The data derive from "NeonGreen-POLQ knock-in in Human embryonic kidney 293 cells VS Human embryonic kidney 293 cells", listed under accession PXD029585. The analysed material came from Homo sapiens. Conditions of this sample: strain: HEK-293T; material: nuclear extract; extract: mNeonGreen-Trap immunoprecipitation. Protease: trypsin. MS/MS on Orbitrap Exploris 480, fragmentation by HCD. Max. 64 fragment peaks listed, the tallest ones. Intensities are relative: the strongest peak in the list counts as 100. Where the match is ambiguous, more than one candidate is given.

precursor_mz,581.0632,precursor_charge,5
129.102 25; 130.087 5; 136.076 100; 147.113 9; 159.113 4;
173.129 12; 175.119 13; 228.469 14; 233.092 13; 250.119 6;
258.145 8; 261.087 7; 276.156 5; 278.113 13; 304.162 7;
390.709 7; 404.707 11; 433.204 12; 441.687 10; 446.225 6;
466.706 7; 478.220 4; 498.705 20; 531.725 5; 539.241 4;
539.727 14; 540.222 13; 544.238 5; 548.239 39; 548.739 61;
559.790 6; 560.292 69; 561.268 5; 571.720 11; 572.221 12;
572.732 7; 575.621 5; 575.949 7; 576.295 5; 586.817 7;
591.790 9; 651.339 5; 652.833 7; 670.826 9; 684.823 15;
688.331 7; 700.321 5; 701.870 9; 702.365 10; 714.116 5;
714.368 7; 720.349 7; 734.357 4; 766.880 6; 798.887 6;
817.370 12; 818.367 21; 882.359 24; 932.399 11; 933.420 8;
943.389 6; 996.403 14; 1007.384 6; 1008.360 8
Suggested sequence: SLHSVSEERTDEMTHKETNEQEER
Match confidence: toss-up, 60%
Fragment annotation:
  173.129 a2
  175.119 y1
  304.162 y2
  433.204 y3
  544.238 y4-NH3
  561.268 y4